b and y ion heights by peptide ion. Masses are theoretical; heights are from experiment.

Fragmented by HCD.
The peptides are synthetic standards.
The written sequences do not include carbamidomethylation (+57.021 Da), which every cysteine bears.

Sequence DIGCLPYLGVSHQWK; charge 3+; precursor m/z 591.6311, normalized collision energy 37
BEGIN PEAKS
841.432(100) [y7]
1214.632(84) [y10]
954.516(71) [y8]
607.819(53) [y10^2]
685.342(48) [y5]
229.118(44) [b2]
1117.579(31) [y9]
598.310(23) [y4]
333.192(15) [y2]
461.251(15) [y3]
784.410(13) [y6]
477.761(10) [y8^2]
147.113(9) [y1]
559.293(9) [y9^2]
286.140(7) [b3]
664.362(6) [y11^2]
421.219(5) [y7^2]
446.170(5) [b4]
1327.716(4) [y11]
343.174(2) [y5^2]
392.709(1) [y6^2]
END PEAKS

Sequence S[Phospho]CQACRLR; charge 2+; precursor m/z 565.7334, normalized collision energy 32
BEGIN PEAKS
482.234(100) [y7^2]
175.119(16) [y1]
402.219(10) [y6^2]
288.203(5) [y2]
338.190(5) [y5^2]
675.372(3) [y5]
604.335(2) [y4]
302.671(1) [y4^2]
444.304(1) [y3]
END PEAKS

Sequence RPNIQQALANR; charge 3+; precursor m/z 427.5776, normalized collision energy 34
BEGIN PEAKS
473.283(100) [y4]
368.204(97) [b3]
360.199(88) [y3]
544.320(80) [y5]
481.288(62) [b4]
609.347(62) [b5]
672.379(45) [y6]
254.161(40) [b2]
175.119(35) [y1]
369.206(23) [b6^2]
737.405(22) [b6]
289.162(16) [y2]
808.442(12) [b7]
305.177(11) [b5^2]
241.148(4) [b4^2]
237.145(3) [y4^2]
404.725(3) [b7^2]
800.437(3) [y7]
457.264(1) [y8^2]
END PEAKS